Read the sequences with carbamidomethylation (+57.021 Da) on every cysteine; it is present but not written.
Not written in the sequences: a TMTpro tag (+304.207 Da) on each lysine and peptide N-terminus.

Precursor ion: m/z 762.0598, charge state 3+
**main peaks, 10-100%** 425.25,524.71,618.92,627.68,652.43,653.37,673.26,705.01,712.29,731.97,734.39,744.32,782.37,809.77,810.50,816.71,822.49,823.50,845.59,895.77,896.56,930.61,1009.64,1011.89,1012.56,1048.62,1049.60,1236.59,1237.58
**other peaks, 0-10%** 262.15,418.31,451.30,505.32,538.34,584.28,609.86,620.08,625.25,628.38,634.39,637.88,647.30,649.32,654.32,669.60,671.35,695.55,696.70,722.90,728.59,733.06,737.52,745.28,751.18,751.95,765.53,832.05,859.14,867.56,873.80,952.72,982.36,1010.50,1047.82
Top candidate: LSFLGPEPEDLEDLYSR (0.99)
Monoisotopic mass: 2283.1595 Da
Precursor mass error: -0.9 ppm
Explained intensity: 61%
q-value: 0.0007
Organism: Homo sapiens
Peptide ends: one end was not made by the enzyme
Residues whose order the peaks leave open: P6-E7, P8-E9, S16-R17
Identified fragments:
262.15: y2
425.25: y3
538.34: y4
653.37: y5
782.37: y6
1236.59: y10
618.92: y10^2
731.97: y12^2
418.31: b1
505.32: b2
652.43: b3
765.53: b4
822.49: b5
1048.62: b7
637.88: b9^2
695.55: b10^2
930.61: b14^2
1011.89: b15^2
609.86: y10-H2O^2
722.90: y12-H2O^2
634.39: b3-H2O
737.52: a4
816.71: b12^2 or y14^2
654.32: y5 isotope
823.50: b5 isotope
1049.60: b7 isotope
1237.58: y10 isotope

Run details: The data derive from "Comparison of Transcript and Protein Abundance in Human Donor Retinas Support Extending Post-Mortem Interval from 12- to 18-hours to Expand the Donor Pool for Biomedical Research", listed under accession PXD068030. Sample: Homo sapiens. Experimental condition: material: retina (macular punch inferior to fovea); mixed in multiplex: post-mortem interval 12 h and 18 h, 7 donors; fraction: high pH fraction 24% acetonitrile. Cleaved with trypsin. Which instrument and fragmentation? Orbitrap Eclipse and CID. Low-resolution MS/MS; allow 0.5 m/z on fragment masses.